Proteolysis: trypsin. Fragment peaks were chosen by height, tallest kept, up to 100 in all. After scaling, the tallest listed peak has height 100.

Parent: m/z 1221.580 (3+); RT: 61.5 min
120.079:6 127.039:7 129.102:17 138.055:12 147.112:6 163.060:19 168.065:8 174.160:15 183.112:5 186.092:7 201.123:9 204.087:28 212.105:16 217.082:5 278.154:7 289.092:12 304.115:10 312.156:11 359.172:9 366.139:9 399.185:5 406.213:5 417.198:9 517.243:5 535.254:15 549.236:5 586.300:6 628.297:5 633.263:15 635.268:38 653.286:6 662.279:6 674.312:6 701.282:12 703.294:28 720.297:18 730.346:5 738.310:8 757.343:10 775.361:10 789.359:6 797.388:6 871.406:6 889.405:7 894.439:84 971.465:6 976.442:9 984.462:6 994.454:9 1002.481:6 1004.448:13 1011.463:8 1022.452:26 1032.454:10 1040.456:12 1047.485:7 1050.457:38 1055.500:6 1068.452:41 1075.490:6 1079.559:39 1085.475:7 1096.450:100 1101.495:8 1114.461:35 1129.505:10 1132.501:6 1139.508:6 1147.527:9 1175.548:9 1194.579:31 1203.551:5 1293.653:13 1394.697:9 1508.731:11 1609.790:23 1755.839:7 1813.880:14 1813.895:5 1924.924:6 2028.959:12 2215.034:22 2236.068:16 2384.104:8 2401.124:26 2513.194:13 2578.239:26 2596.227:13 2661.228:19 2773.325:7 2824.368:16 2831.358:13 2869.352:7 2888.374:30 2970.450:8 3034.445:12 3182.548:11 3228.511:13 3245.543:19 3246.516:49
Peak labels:
y1 +K: 147.112
y2 +M: 278.154
y3 +Q: 406.213
y4 +E: 535.254
y6 +YV: 797.388
y7 +P: 894.439
y9 +GK: 1079.559
y10 +D: 1194.579
y11 +V: 1293.653
y12 +T: 1394.697
y13 +N: 1508.731
y14 +T: 1609.790
y16 +GF: 1813.880
y17 2+ +Q: 971.465
y18 +S: 2028.959
y20 +DA: 2215.034
y21 +W: 2401.124
y23 +M(+15.99)L: 2661.228
y25 +GI: 2831.358
y26 +G: 2888.374
y29 +PNF: 3246.516
b2 +IS: 201.123
b4 +ES: 417.198
b6 +PN: 628.297
b7 +F: 775.361
b9 +GG: 889.405
b10 +I: 1002.481
y1-H2O: 129.102
y4-H2O: 517.243
y17-NH3: 1924.924
y21-NH3: 2384.104
y26-CH4SO: 2824.368
y29-H2O: 3228.511
b2-H2O: 183.112
b3-H2O: 312.156
b4-H2O: 399.185
b7-H2O: 757.343
b11-NH3: 1132.501
int(SES): 304.115
int(PNF): 359.172
int(PNFGGI): 586.300
imm. F: 120.079
Likeliest peptide: ISESPNFGGIM(+15.99)LWDASQGFTNTVDGKPYVEQMK (confidence 99%)
PTMs: oxidation on M11
Calculated mass: 3661.7069 Da
Measured neutral mass: 3661.718 Da
Order taken from the database: I1-S2, E3-S4, P5-N6, M11-L12, D14-A15, G18-F19, G25-K26, Y28-V29